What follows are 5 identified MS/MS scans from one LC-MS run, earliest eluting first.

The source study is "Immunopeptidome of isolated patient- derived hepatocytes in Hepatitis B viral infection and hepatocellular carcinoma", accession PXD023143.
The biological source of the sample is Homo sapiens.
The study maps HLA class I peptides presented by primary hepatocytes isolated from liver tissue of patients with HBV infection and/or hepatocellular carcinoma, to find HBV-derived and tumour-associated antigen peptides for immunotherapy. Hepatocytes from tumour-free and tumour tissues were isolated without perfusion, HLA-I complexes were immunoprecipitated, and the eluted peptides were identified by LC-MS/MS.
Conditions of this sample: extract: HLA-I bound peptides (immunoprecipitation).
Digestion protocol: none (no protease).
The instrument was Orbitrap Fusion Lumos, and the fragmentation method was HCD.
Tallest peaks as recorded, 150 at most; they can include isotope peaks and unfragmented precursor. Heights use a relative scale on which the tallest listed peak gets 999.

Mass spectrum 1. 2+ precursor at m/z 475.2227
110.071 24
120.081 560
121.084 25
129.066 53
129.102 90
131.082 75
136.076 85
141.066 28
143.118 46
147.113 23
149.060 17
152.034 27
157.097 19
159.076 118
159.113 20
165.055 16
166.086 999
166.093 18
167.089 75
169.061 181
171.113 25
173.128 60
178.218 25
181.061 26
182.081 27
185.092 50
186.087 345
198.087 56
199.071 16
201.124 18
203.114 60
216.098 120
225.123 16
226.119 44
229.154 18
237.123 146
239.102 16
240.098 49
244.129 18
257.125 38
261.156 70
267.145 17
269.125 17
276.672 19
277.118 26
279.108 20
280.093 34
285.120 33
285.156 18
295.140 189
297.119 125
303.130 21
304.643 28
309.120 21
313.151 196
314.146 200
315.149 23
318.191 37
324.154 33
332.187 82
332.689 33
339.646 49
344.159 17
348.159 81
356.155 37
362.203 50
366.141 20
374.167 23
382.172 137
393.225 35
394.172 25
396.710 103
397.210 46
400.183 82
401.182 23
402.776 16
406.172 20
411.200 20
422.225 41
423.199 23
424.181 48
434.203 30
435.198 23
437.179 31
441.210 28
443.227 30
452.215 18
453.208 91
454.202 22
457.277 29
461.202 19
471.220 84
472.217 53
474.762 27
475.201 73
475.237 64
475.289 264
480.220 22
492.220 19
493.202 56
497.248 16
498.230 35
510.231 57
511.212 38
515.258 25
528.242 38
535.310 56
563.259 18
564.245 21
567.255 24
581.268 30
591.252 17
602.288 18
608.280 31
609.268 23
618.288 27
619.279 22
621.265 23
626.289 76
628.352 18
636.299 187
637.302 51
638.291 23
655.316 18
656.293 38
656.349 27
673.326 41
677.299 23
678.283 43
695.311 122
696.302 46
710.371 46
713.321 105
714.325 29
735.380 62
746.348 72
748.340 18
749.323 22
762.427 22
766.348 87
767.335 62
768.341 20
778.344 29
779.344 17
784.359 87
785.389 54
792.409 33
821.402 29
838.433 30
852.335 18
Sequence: GQQPSQSAF (very strong, 99%)
Precursor mass error: +0.8 ppm
Fragment annotation: F immonium at 120.081, F immonium iso1 at 121.084, internal SA-CO at 131.082, internal SA-H2O at 141.066, internal PS-CO at 157.097, internal SA at 159.076, y(1)+ at 166.086, y(1)+ iso1 at 167.089, b(2)-NH3+ at 169.061, internal PS at 185.092, b(2)+ at 186.087, internal SQ-H2O at 198.087, internal SQ at 216.098, internal QP at 226.119, y(2)+ at 237.123, internal QQ at 257.125, internal SQS-H2O at 285.120, internal QPS-H2O at 295.140, b(3)-NH3+ at 297.119, internal SQS at 303.130, internal QPS at 313.151, b(3)+ at 314.146, b(3)+ iso1 at 315.149, y(3)+ at 324.154, internal SQSA at 374.167, b(4)-NH3+ at 394.172, internal PSQS at 400.183, internal PSQS iso1 at 401.182, b(4)+ at 411.200, y(4)-H2O+ at 434.203, internal QQPS at 441.210, y(4)+ at 452.215, internal PSQSA at 471.220, b(5)-H2O+ at 480.220, b(5)+ at 498.230, b(6)-H2O+ at 608.280, b(6)-NH3+ at 609.268, y(6)-H2O+ at 618.288, b(6)+ at 626.289, y(6)+ at 636.299, y(6)+ iso1 at 637.302, b(7)-H2O+ at 695.311, b(7)+ at 713.321, b(7)+ iso1 at 714.325, y(7)-H2O+ at 746.348, b(8)-H2O+ at 766.348, b(8)-NH3+ at 767.335, b(8)-NH3+ iso1 at 768.341, b(8)+ at 784.359

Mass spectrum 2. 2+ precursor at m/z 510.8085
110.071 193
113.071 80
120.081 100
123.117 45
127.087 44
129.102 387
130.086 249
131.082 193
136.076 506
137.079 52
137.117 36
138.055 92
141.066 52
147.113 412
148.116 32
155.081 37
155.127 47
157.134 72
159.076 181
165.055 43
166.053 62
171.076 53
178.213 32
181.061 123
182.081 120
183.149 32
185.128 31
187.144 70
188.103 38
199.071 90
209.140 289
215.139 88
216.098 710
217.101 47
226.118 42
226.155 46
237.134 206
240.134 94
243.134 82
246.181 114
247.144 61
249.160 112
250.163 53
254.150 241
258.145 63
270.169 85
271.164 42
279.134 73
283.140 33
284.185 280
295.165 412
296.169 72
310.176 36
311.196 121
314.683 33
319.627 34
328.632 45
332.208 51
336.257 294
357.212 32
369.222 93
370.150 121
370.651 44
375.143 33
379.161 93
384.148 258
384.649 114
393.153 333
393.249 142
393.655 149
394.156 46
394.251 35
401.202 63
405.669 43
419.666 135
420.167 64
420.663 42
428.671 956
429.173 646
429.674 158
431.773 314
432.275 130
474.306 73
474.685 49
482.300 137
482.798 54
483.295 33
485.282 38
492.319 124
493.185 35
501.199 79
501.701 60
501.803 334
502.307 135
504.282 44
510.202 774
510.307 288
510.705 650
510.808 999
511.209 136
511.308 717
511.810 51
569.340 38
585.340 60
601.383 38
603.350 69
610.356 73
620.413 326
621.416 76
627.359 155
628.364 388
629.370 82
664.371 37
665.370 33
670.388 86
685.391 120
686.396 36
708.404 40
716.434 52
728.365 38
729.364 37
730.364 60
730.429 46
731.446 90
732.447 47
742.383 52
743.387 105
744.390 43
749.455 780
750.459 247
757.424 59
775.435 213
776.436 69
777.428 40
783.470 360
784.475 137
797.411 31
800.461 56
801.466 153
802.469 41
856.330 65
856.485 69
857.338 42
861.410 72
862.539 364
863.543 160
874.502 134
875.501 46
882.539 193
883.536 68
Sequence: GTIEKVFVK (very strong, 99%)
Precursor mass error: +0.9 ppm
Fragment annotation: F immonium at 120.081, y(1)-H2O+ at 129.102, y(1)-NH3+ at 130.086, a(2)+ at 131.082, b(2)-H2O+ at 141.066, y(1)+ at 147.113, y(1)+ iso1 at 148.116, b(2)+ at 159.076, y(2)+ at 246.181, b(3)-H2O+ at 254.150, b(6)++ at 314.683, internal EKV at 357.212, y(3)+ at 393.249, y(3)+ iso1 at 394.251, b(4)+ at 401.202, y(7)++ at 431.773, y(7)++ iso1 at 432.275, y(4)-H2O+ at 474.306, y(8)++ at 482.300, y(8)++ iso1 at 482.798, y(8)++ iso2 at 483.295, y(4)+ at 492.319, prec-H2O++ at 501.803, prec-H2O++ iso1 at 502.307, internal EKVF at 504.282, prec++ at 510.808, prec++ iso1 at 511.308, prec++ iso2 at 511.810, b(6)-H2O+ at 610.356, y(5)+ at 620.413, y(5)+ iso1 at 621.416, b(6)+ at 628.364, b(6)+ iso1 at 629.370, y(6)-H2O+ at 731.446, y(6)-H2O+ iso1 at 732.447, y(6)+ at 749.455, y(6)+ iso1 at 750.459, b(7)-H2O+ at 757.424, b(7)+ at 775.435, b(7)+ iso1 at 776.436, b(8)-H2O+ at 856.485, y(7)+ at 862.539, y(7)+ iso1 at 863.543, b(8)+ at 874.502, b(8)+ iso1 at 875.501

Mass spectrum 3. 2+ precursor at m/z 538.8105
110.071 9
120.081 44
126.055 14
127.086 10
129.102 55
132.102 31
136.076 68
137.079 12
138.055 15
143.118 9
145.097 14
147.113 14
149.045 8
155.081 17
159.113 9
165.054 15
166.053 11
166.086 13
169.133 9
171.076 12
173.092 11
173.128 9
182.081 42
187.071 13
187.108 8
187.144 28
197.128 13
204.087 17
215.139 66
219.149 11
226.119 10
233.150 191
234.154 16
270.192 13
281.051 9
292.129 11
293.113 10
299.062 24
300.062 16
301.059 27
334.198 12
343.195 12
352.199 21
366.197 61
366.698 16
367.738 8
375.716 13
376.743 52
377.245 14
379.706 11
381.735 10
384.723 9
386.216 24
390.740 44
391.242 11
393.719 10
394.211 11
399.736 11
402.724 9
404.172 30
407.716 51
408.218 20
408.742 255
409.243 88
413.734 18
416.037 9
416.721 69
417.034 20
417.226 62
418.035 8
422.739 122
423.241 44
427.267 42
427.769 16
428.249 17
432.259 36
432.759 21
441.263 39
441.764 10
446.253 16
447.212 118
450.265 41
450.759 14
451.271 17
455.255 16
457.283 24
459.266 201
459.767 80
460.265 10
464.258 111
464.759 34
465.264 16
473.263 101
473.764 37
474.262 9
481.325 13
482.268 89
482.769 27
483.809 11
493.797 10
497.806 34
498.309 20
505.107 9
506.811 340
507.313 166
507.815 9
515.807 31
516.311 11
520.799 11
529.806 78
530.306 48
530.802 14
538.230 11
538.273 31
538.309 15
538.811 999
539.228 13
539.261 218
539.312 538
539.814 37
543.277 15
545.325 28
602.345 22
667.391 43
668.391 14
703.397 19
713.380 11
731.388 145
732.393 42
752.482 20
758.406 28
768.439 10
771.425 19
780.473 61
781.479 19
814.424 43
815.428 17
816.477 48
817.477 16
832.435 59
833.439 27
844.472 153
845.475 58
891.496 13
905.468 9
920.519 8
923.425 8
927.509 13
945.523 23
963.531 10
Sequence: RLM[+15.9949]KGEITL (very strong, 98%)
Precursor mass error: +0.4 ppm
Fragment annotation: y(1)+ at 132.102, y(2)-H2O+ at 215.139, y(2)+ at 233.150, y(2)+ iso1 at 234.154, b(2)+ at 270.192, b(6)++ at 366.197, b(6)++ iso1 at 366.698, b(7)-H2O++ at 413.734, b(7)++ at 422.739, b(7)++ iso1 at 423.241, internal KGEI at 428.249, b(8)-H2O++ at 464.258, b(8)-H2O++ iso1 at 464.759, b(8)-H2O++ iso2 at 465.264, b(8)++ at 473.263, b(8)++ iso1 at 473.764, b(8)++ iso2 at 474.262, b(4)-CH4SO+ at 481.325, prec-CH4SO++ at 506.811, prec-CH4SO++ iso1 at 507.313, prec-CH4SO++ iso2 at 507.815, prec-H2O++ at 529.806, prec-H2O++ iso1 at 530.306, prec++ at 538.811, prec++ iso1 at 539.312, prec++ iso2 at 539.814, b(4)+ at 545.325, b(5)+ at 602.345, b(6)-CH4SO+ at 667.391, b(6)-CH4SO+ iso1 at 668.391, a(6)+ at 703.397, b(6)-H2O+ at 713.380, b(6)+ at 731.388, b(6)+ iso1 at 732.393, b(7)-CH4SO+ at 780.473, b(7)-CH4SO+ iso1 at 781.479, a(7)+ at 816.477, a(7)+ iso1 at 817.477, b(7)+ at 844.472, b(7)+ iso1 at 845.475, y(8)+ at 920.519, b(8)-H2O+ at 927.509, b(8)+ at 945.523

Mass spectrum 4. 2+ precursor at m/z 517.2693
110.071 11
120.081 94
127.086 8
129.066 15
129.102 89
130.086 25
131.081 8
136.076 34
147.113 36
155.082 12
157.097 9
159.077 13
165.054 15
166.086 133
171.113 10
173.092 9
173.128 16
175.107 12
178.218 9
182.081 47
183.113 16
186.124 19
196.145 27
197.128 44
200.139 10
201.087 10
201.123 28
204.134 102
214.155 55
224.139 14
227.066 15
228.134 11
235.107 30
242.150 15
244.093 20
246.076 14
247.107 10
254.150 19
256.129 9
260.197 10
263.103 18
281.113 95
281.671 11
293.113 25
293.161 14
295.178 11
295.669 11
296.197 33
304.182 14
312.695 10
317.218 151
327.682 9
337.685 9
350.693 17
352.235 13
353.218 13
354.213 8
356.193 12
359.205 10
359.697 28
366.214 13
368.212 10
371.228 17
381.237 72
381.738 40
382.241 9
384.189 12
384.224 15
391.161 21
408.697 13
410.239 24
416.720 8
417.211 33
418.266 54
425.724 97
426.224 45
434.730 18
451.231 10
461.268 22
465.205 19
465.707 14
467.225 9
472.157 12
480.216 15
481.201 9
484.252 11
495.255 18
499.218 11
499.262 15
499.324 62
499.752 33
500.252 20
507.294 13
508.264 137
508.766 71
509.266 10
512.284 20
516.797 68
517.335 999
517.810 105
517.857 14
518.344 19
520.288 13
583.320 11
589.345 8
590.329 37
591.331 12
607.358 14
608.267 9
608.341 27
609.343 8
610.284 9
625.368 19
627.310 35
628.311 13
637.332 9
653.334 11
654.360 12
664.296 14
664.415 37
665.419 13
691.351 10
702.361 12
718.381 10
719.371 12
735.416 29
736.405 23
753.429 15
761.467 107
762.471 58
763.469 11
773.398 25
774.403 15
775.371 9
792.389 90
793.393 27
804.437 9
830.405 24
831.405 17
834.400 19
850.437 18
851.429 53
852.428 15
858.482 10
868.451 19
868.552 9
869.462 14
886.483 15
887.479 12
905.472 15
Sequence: QIKGPTQDF (very strong, 99%)
Precursor mass error: +0.0 ppm
Fragment annotation: F immonium at 120.081, y(1)+ at 166.086, a(2)+ at 214.155, b(2)-H2O+ at 224.139, b(2)+ at 242.150, b(5)-NH3++ at 254.150, internal GPT at 256.129, y(2)-H2O+ at 263.103, y(2)+ at 281.113, b(6)-H2O++ at 304.182, b(3)-H2O+ at 352.235, b(3)-NH3+ at 353.218, b(7)-H2O++ at 368.212, internal GPTQ at 384.189, internal KGPT at 384.224, y(3)-H2O+ at 391.161, b(4)-NH3+ at 410.239, b(8)-H2O++ at 425.724, b(8)-H2O++ iso1 at 426.224, b(8)++ at 434.730, b(5)-NH3+ at 507.294, prec-H2O++ at 508.264, prec-H2O++ iso1 at 508.766, prec-H2O++ iso2 at 509.266, b(6)-H2O+ at 607.358, b(6)-NH3+ at 608.341, b(6)-NH3+ iso1 at 609.343, b(6)+ at 625.368, y(6)+ at 664.296, b(7)-H2O+ at 735.416, b(7)-NH3+ at 736.405, b(7)+ at 753.429, y(7)+ at 792.389, y(7)+ iso1 at 793.393, b(8)-H2O+ at 850.437, b(8)-NH3+ at 851.429, b(8)-NH3+ iso1 at 852.428, b(8)+ at 868.451, b(8)+ iso1 at 869.462, y(8)+ at 905.472

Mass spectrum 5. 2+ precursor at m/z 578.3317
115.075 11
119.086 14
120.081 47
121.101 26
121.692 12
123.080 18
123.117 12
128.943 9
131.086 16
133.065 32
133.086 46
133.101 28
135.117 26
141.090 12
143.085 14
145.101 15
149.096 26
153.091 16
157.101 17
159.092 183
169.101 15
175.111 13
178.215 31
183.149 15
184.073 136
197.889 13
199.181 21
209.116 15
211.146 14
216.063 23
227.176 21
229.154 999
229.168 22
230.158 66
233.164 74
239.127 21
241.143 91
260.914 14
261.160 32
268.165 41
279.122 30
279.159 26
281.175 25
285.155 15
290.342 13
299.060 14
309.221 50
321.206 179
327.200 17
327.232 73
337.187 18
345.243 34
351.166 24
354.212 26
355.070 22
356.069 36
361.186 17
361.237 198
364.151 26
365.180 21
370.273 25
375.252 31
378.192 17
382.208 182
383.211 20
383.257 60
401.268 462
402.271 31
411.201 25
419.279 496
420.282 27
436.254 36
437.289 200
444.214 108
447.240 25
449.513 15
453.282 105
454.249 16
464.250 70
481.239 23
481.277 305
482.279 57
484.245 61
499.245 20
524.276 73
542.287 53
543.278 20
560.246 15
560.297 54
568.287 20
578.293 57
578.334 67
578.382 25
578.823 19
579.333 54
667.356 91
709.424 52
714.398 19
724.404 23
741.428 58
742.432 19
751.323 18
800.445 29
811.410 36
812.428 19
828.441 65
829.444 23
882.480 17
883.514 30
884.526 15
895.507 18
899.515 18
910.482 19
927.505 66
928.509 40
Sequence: FLWPGLNVPL (very strong, 99%)
Precursor mass error: +0.0 ppm
Fragment annotation: F immonium at 120.081, W immonium at 159.092, y(2)-H2O+ at 211.146, y(2)+ at 229.154, y(2)+ iso1 at 230.158, a(2)+ at 233.164, b(2)+ at 261.160, internal PGL at 268.165, internal GLN at 285.155, internal PGLN at 382.208, internal PGLN iso1 at 383.211, b(3)+ at 447.240, internal LWPG at 454.249, internal PGLNV at 481.277, internal PGLNV iso1 at 482.279, prec++ at 578.334, y(7)+ at 709.424, b(6)+ at 714.398, a(7)+ at 800.445, b(7)-NH3+ at 811.410, b(7)+ at 828.441, b(7)+ iso1 at 829.444, y(8)+ at 895.507, a(8)+ at 899.515, b(8)-NH3+ at 910.482, b(8)+ at 927.505, b(8)+ iso1 at 928.509